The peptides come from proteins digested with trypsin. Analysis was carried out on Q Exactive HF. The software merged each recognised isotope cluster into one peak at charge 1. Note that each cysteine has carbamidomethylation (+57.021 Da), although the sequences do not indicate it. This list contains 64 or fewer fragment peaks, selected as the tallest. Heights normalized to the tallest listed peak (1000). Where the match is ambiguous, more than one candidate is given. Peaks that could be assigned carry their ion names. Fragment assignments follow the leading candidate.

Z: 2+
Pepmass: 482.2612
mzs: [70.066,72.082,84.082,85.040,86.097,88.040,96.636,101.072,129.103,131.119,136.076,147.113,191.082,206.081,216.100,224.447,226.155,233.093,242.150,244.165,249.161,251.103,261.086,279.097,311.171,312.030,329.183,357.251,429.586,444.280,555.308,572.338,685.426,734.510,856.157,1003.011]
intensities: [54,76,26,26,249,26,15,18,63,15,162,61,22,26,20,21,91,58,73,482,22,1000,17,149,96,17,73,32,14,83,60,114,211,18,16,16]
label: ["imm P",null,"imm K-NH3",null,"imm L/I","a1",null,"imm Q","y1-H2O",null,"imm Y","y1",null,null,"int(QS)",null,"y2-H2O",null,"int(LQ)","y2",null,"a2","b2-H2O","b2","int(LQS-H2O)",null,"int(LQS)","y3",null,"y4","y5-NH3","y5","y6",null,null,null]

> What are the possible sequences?
DYLQSLPK (confidence 99%)

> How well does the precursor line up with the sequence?
The expected m/z is 482.2609, making the error +0.6 ppm.